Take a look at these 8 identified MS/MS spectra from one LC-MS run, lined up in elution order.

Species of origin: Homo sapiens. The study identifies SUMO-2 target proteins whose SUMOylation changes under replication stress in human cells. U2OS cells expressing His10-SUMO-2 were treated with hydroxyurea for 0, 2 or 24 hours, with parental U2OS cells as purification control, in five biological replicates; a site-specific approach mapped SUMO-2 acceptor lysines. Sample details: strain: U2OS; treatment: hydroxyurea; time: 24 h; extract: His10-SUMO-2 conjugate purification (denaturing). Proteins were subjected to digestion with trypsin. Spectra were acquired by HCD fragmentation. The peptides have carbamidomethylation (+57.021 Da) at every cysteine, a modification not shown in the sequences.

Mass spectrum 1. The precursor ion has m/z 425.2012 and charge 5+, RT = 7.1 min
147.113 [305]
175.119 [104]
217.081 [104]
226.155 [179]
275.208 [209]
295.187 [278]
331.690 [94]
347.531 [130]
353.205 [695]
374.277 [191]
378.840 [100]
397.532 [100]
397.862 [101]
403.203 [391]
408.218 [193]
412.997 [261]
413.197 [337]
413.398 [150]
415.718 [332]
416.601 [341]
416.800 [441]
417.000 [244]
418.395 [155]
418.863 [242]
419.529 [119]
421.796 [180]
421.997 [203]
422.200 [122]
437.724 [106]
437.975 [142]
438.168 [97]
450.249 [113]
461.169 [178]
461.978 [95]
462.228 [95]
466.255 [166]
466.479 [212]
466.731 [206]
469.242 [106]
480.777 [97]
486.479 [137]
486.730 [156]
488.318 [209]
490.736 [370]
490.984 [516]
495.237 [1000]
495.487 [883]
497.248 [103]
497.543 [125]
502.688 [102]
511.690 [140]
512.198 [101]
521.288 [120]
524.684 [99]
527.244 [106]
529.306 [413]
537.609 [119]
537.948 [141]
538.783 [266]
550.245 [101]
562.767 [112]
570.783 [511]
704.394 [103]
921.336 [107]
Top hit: (+43.01)-TDDHHGTEEPKQDTNVKK (secure, 99%)
Elemental formula: C86H136N28O35
Cleavages seen: 10 of 17
Fragment annotation:
147.113	y1
217.081	b5+++
275.208	y2
295.187	y5++
353.205	y9+++
374.277	y3
408.218	y7-NH3++
421.796	parent-NH3^5
421.997	parent-NH3^5 iso1
422.200	parent-NH3^5 iso2
469.242	internal-PKQD
480.777	y8++
488.318	y4
529.306	y9++
537.609	y14+++
537.948	y14+++ iso1
704.394	y6

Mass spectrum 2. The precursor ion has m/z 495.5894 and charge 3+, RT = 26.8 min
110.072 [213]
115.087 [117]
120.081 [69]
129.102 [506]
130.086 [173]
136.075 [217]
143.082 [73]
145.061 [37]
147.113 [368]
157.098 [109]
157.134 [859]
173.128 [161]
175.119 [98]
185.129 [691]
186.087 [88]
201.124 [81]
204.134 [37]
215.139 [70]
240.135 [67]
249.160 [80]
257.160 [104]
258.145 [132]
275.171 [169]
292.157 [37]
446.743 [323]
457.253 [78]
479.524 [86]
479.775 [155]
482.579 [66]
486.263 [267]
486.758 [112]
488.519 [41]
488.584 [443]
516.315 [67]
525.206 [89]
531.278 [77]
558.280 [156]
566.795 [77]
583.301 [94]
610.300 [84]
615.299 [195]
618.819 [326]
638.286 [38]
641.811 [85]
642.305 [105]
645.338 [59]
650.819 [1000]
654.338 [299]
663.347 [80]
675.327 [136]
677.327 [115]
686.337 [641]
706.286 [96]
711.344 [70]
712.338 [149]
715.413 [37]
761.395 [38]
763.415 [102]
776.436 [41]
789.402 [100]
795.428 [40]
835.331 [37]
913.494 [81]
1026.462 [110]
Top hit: LAANSDHLM(+15.99)QIQK (secure, 99%)
Elemental formula: C62H105N19O21S
Cleavages seen: 10 of 12
Fragment annotation:
110.072	imm. H
115.087	internal-AA-CO
129.102	y1-H2O
130.086	y1-NH3
143.082	internal-AA
147.113	y1
157.134	a2
185.129	b2
186.087	internal-AN
257.160	y2-H2O
258.145	y2-NH3
275.171	y2
457.253	y7++
516.315	y4
558.280	y9++
583.301	y10-CH4SO++
615.299	y10++
618.819	y11-CH4SO++
641.811	y11-H2O++
642.305	y11-NH3++
650.819	y11++
654.338	y12-CH4SO++
663.347	y5
677.327	y12-H2O++
686.337	y12++
776.436	y6
913.494	y7

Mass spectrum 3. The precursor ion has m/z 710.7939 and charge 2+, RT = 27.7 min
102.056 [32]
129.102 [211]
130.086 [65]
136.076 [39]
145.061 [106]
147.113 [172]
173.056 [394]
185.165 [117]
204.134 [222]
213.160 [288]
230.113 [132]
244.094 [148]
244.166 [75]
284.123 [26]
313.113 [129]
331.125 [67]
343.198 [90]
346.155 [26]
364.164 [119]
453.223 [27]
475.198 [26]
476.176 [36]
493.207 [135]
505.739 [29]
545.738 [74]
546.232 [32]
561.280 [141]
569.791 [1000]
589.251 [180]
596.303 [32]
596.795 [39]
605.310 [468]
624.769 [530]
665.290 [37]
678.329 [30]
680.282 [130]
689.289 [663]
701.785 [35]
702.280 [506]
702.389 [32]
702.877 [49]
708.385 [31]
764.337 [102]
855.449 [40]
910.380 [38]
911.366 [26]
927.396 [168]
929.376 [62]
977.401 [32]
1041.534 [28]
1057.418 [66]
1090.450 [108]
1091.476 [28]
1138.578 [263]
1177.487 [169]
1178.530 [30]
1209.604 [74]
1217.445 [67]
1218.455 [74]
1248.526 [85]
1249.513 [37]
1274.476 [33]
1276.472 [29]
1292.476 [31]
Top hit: (+43.01)-EASYYRDECGK (secure, 99%)
Elemental formula: C58H85N17O23S
Cleavages seen: 9 of 10
Fragment annotation:
102.056	imm. E
129.102	y1-H2O
130.086	y1-NH3
136.076	imm. Y
145.061	a1
147.113	y1
173.056	b1
204.134	y2
244.094	b2
313.113	b3-H2O
331.125	b3
346.155	y3-H2O
364.164	y3
475.198	y4-H2O
476.176	b4-H2O
493.207	y4
545.738	y8++
589.251	y9++
624.769	y10++
701.785	parent-H2O++
702.280	parent-NH3++
764.337	y6
910.380	b7-H2O
911.366	b7-NH3
927.396	y7
1057.418	b8
1090.450	y8
1177.487	y9
1217.445	b9
1218.455	b9 iso1
1248.526	y10
1274.476	b10

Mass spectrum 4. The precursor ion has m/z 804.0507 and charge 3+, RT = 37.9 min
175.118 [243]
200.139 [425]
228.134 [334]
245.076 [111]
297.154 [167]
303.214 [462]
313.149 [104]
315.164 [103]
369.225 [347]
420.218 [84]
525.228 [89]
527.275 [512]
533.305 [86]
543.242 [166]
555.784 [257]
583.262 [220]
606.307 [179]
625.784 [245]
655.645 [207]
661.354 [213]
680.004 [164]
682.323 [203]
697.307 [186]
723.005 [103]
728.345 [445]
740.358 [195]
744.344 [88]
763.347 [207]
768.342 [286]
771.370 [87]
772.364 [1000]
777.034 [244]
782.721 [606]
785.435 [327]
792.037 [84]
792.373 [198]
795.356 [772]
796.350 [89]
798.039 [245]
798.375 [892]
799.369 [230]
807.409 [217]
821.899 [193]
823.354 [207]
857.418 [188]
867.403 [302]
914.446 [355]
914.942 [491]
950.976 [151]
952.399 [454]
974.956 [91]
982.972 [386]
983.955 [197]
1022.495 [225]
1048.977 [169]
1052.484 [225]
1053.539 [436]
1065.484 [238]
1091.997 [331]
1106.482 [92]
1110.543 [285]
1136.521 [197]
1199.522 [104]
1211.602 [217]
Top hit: NISMHNAVGGAM(+15.99)TGPGTHQLSSAR (secure, 99%)
Elemental formula: C97H160N34O34S2
Cleavages seen: 15 of 23
Fragment annotation:
175.118	y1
200.139	a2
228.134	b2
297.154	b3-H2O
313.149	internal-TGPG
315.164	b3
420.218	y4
527.275	y10++
533.305	y5
555.784	y11++
583.262	b5
606.307	y12++
661.354	y6
697.307	b6
768.342	b7
772.364	y16++
798.039	parent-H2O+++
798.375	parent-NH3+++
821.899	y17++
857.418	y18++
867.403	b8
914.446	y19++
914.942	y19++ iso1
982.972	y20++
1052.484	b11
1053.539	y10
1091.997	y22++
1110.543	y11
1199.522	b12
1211.602	y12
Likely interfering peptide: EDINAIEM(+15.99)EEDKR/2 at m/z 804.36, with b2 245.076, y2 303.214, b5 543.242, y6 823.354, y7 952.399, y8 1065.484, y9 1136.521

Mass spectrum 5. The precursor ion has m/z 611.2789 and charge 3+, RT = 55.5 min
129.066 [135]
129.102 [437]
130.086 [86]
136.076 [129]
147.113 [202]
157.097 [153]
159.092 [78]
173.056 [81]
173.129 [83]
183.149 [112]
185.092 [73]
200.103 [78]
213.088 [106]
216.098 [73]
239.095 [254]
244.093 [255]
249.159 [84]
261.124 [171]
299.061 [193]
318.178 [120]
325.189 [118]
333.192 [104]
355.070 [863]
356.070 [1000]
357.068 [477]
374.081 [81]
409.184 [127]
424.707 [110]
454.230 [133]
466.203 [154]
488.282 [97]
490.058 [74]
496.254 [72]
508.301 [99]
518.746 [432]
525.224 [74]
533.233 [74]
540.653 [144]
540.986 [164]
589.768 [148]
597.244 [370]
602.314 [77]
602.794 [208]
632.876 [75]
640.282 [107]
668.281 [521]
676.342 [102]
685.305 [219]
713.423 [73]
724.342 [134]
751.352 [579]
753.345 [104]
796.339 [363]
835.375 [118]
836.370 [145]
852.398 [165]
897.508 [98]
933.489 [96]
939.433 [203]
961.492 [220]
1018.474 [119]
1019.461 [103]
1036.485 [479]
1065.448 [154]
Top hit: (+43.01)-EVHGMAQPSQNNYWK (secure, 99%)
Elemental formula: C79H114N24O25S
Cleavages seen: 12 of 14
Fragment annotation:
129.102	y1-H2O
130.086	y1-NH3
136.076	imm. Y
147.113	y1
159.092	imm. W
173.056	b1
333.192	y2
409.184	b3
466.203	b4
496.254	y3
518.746	y8++
597.244	b5
668.281	b6
724.342	y5
796.339	b7
835.375	y6-NH3
852.398	y6
939.433	y7
1018.474	y8-H2O
1019.461	y8-NH3
1036.485	y8

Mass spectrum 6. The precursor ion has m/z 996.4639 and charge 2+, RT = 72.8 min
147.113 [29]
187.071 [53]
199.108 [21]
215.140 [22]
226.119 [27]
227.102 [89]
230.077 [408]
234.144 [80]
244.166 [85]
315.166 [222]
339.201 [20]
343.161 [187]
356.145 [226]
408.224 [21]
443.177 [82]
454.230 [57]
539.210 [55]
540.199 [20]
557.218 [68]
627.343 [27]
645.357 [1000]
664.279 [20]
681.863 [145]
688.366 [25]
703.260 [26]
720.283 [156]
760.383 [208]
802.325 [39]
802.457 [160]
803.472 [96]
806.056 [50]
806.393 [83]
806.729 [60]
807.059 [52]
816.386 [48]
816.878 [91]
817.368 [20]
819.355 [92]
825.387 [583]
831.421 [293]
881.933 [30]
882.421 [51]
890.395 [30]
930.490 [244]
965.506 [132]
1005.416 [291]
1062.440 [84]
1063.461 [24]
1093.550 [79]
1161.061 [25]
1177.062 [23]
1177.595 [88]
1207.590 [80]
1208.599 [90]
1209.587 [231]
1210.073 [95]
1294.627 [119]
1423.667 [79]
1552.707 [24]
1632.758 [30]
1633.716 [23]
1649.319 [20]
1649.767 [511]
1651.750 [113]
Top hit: (+43.01)-GEIPEESNYVADPGGSLSK (secure, 99%)
Elemental formula: C84H130N22O34
Cleavages seen: 13 of 18
Fragment annotation:
147.113	y1
187.071	internal-AD
199.108	internal-PE-CO
227.102	internal-PE
230.077	b2
234.144	y2
315.166	a3
343.161	b3
356.145	internal-PEE
443.177	internal-PEES
557.218	internal-PEESN
627.343	y7-H2O
645.357	y7
720.283	internal-PEESNY
760.383	y8
816.386	y16-H2O++
816.878	y16-NH3++
825.387	y16++
831.421	y9
881.933	y17++
930.490	y10
1062.440	b9
1093.550	y11
1207.590	y12
1208.599	y12 iso1
1294.627	y13
1423.667	y14
1552.707	y15
1649.767	y16

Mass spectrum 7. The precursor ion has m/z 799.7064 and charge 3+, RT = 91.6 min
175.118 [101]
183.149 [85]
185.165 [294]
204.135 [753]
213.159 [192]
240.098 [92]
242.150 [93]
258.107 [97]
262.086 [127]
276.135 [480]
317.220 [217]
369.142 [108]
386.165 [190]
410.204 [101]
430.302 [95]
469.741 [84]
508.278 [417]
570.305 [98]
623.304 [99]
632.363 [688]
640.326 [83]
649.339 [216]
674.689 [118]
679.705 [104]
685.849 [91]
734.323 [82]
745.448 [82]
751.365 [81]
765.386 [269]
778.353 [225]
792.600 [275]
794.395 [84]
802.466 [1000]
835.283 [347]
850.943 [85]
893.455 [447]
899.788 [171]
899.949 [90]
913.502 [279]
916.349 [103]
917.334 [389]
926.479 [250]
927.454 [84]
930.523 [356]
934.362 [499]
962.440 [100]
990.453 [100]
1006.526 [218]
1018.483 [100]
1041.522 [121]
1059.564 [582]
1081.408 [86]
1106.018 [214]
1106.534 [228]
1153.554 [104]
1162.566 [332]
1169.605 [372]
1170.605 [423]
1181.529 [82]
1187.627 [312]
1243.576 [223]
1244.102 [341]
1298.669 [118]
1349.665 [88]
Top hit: TCQENSDVFQQEQGISDLLGK selected as M+1 (probable, 90%)
Elemental formula: C99H158N28O39S
Cleavages seen: 13 of 20
Fragment annotation:
204.135	y2
240.098	internal-QE-H2O
258.107	internal-QE
262.086	b2
276.135	internal-FQ
317.220	y3
386.165	internal-QQE
430.302	y4
632.363	y6
649.339	y12-H2O++
745.448	y7
802.466	y8
835.283	b7
913.502	y9-NH3
916.349	b8-H2O
917.334	b8-NH3
930.523	y9
934.362	b8
1059.564	y10
1081.408	b9
1169.605	y11-H2O
1170.605	y11-NH3
1187.627	y11
1298.669	y12-NH3

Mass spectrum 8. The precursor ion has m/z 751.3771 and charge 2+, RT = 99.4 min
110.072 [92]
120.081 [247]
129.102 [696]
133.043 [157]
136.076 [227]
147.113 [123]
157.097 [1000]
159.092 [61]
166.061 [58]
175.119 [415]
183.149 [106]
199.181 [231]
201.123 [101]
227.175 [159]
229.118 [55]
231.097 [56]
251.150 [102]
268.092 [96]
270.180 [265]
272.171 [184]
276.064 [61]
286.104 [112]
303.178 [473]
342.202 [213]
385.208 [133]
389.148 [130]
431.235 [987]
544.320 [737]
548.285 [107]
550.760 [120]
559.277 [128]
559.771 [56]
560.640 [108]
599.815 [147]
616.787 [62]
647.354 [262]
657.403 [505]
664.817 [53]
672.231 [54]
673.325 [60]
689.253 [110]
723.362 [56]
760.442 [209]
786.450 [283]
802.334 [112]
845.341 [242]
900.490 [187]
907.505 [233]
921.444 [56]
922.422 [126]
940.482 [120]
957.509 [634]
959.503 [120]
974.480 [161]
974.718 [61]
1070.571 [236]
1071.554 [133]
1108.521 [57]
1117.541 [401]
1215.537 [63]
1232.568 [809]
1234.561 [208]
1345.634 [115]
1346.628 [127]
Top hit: (+43.01)-LLDCGNELLQQR (secure, 99%)
Elemental formula: C61H104N20O22S
Cleavages seen: 11 of 11
Fragment annotation:
129.102	a1
133.043	imm. C(cam)
157.097	b1
175.119	y1
199.181	internal-LL-CO
201.123	internal-LD-CO
227.175	internal-LL
229.118	internal-LD
270.180	b2
276.064	internal-DC
303.178	y2
385.208	b3
389.148	internal-LDC
431.235	y3
544.320	y4
550.760	y9-NH3++
559.277	y9++
616.787	y10++
657.403	y5
664.817	y11-NH3++
673.325	y11++
786.450	y6
845.341	b7
900.490	y7
940.482	y8-NH3
957.509	y8
1117.541	y9
1215.537	y10-NH3
1232.568	y10